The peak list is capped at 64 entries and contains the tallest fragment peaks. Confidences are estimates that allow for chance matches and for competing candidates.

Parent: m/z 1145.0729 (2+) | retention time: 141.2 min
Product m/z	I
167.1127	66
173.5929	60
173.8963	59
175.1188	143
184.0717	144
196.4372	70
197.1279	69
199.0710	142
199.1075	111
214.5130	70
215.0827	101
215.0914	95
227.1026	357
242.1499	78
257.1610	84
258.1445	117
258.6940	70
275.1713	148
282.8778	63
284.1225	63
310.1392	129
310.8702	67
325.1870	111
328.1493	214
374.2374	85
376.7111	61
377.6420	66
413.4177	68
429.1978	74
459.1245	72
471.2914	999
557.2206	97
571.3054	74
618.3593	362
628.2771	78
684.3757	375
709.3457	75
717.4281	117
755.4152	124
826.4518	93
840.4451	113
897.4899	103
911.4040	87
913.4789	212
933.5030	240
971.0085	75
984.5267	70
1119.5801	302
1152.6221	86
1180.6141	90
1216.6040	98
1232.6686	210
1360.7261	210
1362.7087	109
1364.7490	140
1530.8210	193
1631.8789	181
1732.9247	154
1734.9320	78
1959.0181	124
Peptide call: GGSEPETTGIQLWSEVFPVQK
Match probability: 0.99
Modified residues: none
Molecular formula: C103H157N25O34
Precursor error: -0.5 ppm
Cleavages seen: 13 of 20
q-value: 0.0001
Protein match: Atlastin 3 (ATL3, A0A671UMT4)
Residues: 96-116
Organism: Sparus aurata
Residues the ladder does not order: G1-E4, P5-E6, G9-I10, S14-E15, Q20-K21
Marked peaks:
- 471.2914: y4
- 618.3593: y5
- 227.1026: int(EP)
- 1119.5801: y9
- 933.5030: y8
- 328.1493: int(PET)
- 1232.6686: y10
- 1360.7261: y11
- 1530.8210: y13
- 1631.8789: y14
- 1732.9247: y15
- 275.1713: y2
- 184.0717: b3-H2O
- 310.1392: int(PET-H2O)
- 1959.0181: y17
- 717.4281: y6
- 258.1445: y2-NH3
- 199.1075: int(EP-CO)
- 325.1870: int(PVQ)
- 557.2206: b6
- 911.4040: b10-H2O
- 374.2374: y3
- 257.1610: y2-H2O
- 242.1499: int(IQ)
- 971.0085: y17-H2O²⁺
- 429.1978: int(PETT)
- 197.1279: int(PV)

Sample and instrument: Origin (species): Sparus aurata. The sample: material: skin mucus; treatment: hypoxia. The digesting enzyme was trypsin. Spectra were acquired on Q Exactive.